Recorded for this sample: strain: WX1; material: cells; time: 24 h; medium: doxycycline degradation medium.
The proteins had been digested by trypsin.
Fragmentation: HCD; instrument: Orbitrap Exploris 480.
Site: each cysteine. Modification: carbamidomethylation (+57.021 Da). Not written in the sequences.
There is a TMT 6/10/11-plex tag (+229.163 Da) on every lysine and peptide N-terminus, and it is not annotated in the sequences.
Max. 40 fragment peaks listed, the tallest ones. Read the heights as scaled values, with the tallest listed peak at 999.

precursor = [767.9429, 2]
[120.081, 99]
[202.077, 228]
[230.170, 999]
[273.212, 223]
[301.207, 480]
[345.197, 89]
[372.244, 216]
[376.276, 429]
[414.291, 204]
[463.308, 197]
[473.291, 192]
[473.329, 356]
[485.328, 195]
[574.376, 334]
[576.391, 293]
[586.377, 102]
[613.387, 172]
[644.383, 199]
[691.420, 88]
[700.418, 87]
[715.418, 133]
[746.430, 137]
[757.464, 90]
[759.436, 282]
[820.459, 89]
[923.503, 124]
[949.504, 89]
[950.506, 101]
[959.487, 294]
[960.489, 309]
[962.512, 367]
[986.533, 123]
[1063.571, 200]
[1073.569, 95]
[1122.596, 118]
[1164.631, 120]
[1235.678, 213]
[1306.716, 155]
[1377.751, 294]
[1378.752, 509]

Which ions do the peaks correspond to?
- y1, 376.276
- y2, 463.308
- y3, 576.391
- y4, 691.420
- y5, 820.459
- y6, 949.504
- b1, 301.207
- b2, 372.244
- b3, 473.291
- b4, 586.377
- b5, 715.418
- b7, 959.487
- a1, 273.212
- tag ion, 230.170
- y6 isotope, 950.506
- b7 isotope, 960.489

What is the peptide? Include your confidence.
AATLEEDISK [99%]

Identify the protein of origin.
Aspartate ammonia-lyase (aspA, A0A411DQZ0, Chryseobacterium indologenes), residues 206 to 215; the same sequence is also encoded elsewhere (other genes: 2).

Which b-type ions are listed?
b1, b2, b3, b4, b5 and b7.